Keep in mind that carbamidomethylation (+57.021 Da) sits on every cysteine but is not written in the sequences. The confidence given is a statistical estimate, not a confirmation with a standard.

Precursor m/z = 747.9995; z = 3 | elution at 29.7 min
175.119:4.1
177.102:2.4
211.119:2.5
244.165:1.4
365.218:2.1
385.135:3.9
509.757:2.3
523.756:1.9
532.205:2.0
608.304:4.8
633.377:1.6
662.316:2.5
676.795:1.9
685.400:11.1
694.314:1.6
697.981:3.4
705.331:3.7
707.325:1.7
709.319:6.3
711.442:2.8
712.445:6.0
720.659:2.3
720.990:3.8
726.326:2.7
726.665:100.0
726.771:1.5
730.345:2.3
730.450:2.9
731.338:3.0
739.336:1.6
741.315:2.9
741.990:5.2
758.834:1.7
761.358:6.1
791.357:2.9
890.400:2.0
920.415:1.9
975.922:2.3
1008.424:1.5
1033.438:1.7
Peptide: ARQEFEERM(ox)EEESQSQGR [high, 90%]
Mods: oxidation on M9
Molecular formula: C88H140N30O37S
Intensity explained: 65%
Source protein: Structural maintenance of chromosomes protein 1A (SMC1A, Q14683)
Location: 346-363
Observed mass: 2240.977 Da
Stretches of unproven order: A1-E6, M9-E10, S13-G17
Explained peaks:
- 726.67: precursor-CH4SO(3+)
- 709.32: y12-CH4SO(2+)
- 761.36: b6
- 741.99: precursor-H2O(3+)
- 175.12: y1
- 791.36: y7
- 741.32: y12(2+)
- 726.33: b11(2+)
- 211.12: b2-NH3
- 662.32: y6
- 890.40: b7
- 676.80: y11(2+)
- 523.76: b8(2+)
- 920.42: y8

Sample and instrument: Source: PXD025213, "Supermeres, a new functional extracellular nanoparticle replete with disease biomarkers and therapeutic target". Material from Homo sapiens was analysed. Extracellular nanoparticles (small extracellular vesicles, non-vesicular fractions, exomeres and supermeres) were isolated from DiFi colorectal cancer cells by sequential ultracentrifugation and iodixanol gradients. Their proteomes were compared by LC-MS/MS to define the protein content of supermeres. Proteins were cut into peptides with trypsin. Spectra were recorded on Q Exactive Plus using HCD fragmentation.